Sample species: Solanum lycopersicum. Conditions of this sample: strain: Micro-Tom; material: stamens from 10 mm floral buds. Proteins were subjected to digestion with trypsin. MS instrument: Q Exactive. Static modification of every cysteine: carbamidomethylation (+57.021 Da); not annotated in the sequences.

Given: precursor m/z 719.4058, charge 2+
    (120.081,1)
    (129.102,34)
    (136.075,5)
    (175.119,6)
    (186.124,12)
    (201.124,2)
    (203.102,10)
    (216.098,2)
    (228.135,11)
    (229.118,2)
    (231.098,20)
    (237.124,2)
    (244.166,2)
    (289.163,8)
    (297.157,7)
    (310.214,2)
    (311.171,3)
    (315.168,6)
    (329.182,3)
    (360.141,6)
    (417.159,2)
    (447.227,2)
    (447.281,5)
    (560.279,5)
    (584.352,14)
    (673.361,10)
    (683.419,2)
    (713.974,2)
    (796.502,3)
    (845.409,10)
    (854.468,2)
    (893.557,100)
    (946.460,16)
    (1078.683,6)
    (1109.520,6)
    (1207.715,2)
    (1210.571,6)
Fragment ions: 175.119 y1+, 186.124 GK internal, 203.102 a2+, 231.098 b2+, 297.157 EGK-H2O internal, 310.214 PLV internal, 311.171 VPN internal, 315.168 EGK internal, 360.141 b3+, 417.159 b4+, 447.281 y8++, 584.352 y5+, 683.419 y6+, 796.502 y7+, 854.468 b8+, 893.557 y8+, 1078.683 y10+, 1207.715 y11+
Candidate: TEEGKPLVPNVVR
ID confidence: 0.99
Modified residues: none | Monoisotopic mass: 1436.7987 Da | Mass error: -1.2 ppm | Share of listed intensity explained: 62% | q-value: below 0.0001 | Stretches of unproven order: T1-E2, P9-V12
Looks chimeric with: INTYTGDIGVDNR/2 at m/z 719.35, with 228.135 b2+, 289.163 y2+, 329.182 b3+, 560.279 y5+, 673.361 y6+, 845.409 y8+, 946.460 y9+, 1109.520 y10+, 1210.571 y11+